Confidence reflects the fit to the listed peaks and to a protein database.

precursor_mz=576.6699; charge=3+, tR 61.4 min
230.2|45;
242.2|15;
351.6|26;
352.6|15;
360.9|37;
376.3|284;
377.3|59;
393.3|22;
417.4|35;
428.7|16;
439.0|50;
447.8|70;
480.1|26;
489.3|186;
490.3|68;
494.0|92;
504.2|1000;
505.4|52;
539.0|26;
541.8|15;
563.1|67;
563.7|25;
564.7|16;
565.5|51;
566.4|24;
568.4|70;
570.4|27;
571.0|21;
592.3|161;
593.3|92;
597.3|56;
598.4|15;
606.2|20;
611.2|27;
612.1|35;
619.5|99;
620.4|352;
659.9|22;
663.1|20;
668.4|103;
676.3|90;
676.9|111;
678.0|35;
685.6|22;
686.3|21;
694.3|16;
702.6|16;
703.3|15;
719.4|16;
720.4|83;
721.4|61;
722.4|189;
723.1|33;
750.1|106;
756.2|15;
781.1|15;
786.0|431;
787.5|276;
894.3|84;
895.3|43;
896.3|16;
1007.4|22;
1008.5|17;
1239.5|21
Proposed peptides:
#1 (+229.16)-YSLEPVAVELK(+229.16), carrying a sodium ion in place of a proton (+21.982 Da) at an undetermined site - 90%
Protein match: Phosphoglycerate kinase 1 (PGK1, P00558); Protein's organism: Homo sapiens
Assigned peaks:
ion	m/z
y1	376.3
y2	489.3
y7²⁺	504.2
y8²⁺	568.4
y10²⁺	668.4
b1	393.3
b2	480.1
b4	722.4
b9	1239.5
b9²⁺	620.4
b10²⁺	676.9
y1 iso1	377.3
y2 iso1	490.3

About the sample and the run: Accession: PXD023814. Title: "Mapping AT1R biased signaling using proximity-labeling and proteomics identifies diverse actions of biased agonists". The sample material stems from Homo sapiens. The sample: material: cells (streptavidin-enriched proximity-labeled proteins); genotype: doxycycline-inducible AT1R-APEX overexpression; extract: biotin-streptavidin enrichment; method: TMT multiplexed labeling, Orbitrap. The digesting enzyme was trypsin. Precursor fragmentation: CID. Expect fragment mass errors of up to 0.5 m/z.